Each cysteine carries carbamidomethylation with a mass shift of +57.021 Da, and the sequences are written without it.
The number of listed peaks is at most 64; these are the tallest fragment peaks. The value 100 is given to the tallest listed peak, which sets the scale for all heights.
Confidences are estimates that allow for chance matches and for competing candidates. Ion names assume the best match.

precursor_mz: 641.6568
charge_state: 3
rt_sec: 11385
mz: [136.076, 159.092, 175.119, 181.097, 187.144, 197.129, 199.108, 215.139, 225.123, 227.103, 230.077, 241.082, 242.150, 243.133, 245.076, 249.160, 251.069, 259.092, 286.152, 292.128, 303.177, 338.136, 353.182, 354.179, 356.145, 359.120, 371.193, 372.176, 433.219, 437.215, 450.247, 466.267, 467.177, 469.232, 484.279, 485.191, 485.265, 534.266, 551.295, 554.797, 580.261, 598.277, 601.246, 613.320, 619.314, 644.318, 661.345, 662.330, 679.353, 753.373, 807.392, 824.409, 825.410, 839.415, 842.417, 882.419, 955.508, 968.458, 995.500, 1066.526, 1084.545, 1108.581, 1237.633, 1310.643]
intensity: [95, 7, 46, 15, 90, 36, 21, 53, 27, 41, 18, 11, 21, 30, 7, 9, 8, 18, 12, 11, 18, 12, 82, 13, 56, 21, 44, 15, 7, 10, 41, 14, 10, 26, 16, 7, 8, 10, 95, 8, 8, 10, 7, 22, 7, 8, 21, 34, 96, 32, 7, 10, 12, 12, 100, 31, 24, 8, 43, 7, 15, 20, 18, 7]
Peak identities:
136.076	immonium Y
175.119	y_1
199.108	int. EP-CO
215.139	a_2
225.123	b_2-H2O
227.103	int. EP
241.082	int. EE-H2O
242.150	int. LQ
243.133	b_2
259.092	int. EE
286.152	y_2-NH3
292.128	int. YQ
303.177	y_2
338.136	int. EPE-H2O
353.182	b_3-H2O
356.145	int. EPE
371.193	b_3
372.176	int. EEL
433.219	y_3-NH3
450.247	y_3
466.267	b_4-H2O
469.232	int. LEPE
484.279	b_4
485.191	int. EPEE
534.266	y_4-NH3
551.295	y_4
613.320	b_5
661.345	y_5-H2O
662.330	y_5-NH3
679.353	y_5
824.409	y_6-H2O
839.415	b_7
842.417	y_6
955.508	y_7
968.458	b_8
1066.526	y_8-H2O
1084.545	y_8
1310.643	y_10
Top candidate: ELQLEPEELYQTFQR (confidence 99%)
Elemental formula: C86H131N21O29; Calculated mass: 1921.9422 Da; Error: +3.3 ppm; Matched intensity: 72%; Bond coverage: 12 of 14; Protein: Elongation factor 2 (EEF2, P13639); Position in protein: 166-180; Protein's organism: Homo sapiens; Observed mass: 1921.949 Da; Stretches of unproven order: E1-L2, P6-E7

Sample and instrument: The sample was obtained from Homo sapiens. Sample conditions: material: colon mucosa biopsy (sigmoid); clinical group: ulcerative colitis (non-inflamed tissue); method: nanoLC C18, Q Exactive Plus, positive DDA, label-free. How were the ions fragmented? By HCD.